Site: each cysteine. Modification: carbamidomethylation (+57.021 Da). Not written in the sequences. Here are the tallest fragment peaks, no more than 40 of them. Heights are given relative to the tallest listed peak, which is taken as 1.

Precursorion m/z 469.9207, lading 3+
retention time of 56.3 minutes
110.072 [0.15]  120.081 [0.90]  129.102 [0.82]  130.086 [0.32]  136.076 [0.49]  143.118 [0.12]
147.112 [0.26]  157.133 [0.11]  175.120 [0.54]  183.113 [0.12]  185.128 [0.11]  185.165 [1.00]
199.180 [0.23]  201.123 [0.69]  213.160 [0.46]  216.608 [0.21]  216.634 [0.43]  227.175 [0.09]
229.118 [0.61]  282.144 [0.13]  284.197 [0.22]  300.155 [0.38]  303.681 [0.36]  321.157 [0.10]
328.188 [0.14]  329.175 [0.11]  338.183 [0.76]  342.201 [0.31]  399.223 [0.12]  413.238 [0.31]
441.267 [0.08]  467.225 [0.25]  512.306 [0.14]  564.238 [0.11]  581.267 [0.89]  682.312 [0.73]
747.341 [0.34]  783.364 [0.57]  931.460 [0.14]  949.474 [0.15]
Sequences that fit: {"IVEVALTTNEYR": "99%"}
Theoretical neutral mass: 1406.7405 Da; Mass error: -0.2 ppm; Explained intensity: 67%; Cleavages seen: 10 of 11; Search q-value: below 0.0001; Source protein: Glycerol dehydrogenase (IGS65_001785, A0AAX1K409); Location: 329-340; Protein's organism: Streptococcus mutans; Residues whose order the peaks leave open: I1-V2
Interpreted peaks:
110.072 [0.15][?]  120.081 [0.90][?]  129.102 [0.82][?]  130.086 [0.32][?]  136.076 [0.49][imm. Y]  143.118 [0.12][?]
147.112 [0.26][?]  157.133 [0.11][internal AL-CO]  175.120 [0.54][y1]  183.113 [0.12][?]  185.128 [0.11][internal AL]  185.165 [1.00][a2]
199.180 [0.23][?]  201.123 [0.69][internal VE-CO]  213.160 [0.46][b2]  216.608 [0.21][?]  216.634 [0.43][?]  227.175 [0.09][?]
229.118 [0.61][internal VE]  282.144 [0.13][internal EVA-H2O]  284.197 [0.22][internal VAL]  300.155 [0.38][internal EVA]  303.681 [0.36][?]  321.157 [0.10][y2-NH3]
328.188 [0.14][internal VEV]  329.175 [0.11][?]  338.183 [0.76][y2]  342.201 [0.31][b3]  399.223 [0.12][internal VEVA]  413.238 [0.31][internal EVAL]
441.267 [0.08][b4]  467.225 [0.25][y3]  512.306 [0.14][b5]  564.238 [0.11][y4-NH3]  581.267 [0.89][y4]  682.312 [0.73][y5]
747.341 [0.34][?]  783.364 [0.57][y6]  931.460 [0.14][?]  949.474 [0.15][y8-H2O]

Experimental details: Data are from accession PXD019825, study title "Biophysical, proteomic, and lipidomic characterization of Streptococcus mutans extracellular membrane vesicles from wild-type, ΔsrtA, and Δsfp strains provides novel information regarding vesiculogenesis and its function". The analysed material came from Streptococcus mutans serotype C. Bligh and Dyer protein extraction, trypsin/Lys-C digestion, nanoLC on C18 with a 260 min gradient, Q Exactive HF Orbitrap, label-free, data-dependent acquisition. Sample details: material: cytoplasmic membrane; medium: Terleckyj defined medium; genotype: wild type. The proteins had been digested by trypsin. The mass spectrometer used for acquisition was Q Exactive HF.